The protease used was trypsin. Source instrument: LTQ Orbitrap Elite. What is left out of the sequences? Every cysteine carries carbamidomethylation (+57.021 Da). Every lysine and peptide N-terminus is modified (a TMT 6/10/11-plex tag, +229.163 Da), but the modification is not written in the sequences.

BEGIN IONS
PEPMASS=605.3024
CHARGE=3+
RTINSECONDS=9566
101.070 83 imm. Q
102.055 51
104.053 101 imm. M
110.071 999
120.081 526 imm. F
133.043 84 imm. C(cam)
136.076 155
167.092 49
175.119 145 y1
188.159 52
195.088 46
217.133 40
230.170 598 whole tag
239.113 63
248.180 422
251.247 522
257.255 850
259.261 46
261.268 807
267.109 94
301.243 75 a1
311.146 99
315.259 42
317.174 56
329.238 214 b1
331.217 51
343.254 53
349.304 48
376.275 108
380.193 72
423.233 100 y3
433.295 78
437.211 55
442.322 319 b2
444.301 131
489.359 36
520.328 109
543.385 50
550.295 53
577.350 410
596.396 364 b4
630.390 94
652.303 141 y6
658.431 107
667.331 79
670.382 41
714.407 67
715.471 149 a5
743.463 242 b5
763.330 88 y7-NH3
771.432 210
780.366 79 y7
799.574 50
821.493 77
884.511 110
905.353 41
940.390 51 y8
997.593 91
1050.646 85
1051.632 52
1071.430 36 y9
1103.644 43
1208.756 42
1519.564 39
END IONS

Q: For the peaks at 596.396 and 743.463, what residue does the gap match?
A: The spacing comes out at 147.067. That corresponds to phenylalanine (F), residue mass 147.068.

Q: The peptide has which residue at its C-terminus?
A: Arginine, R.

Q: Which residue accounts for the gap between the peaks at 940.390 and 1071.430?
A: The interval measures 131.040 and matches methionine (M), residue mass 131.040.

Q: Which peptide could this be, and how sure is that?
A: VIPGFMCQGGDFTR
Conf.: 99%
Other contenders: none

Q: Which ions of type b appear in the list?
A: b1, b2, b4 and b5.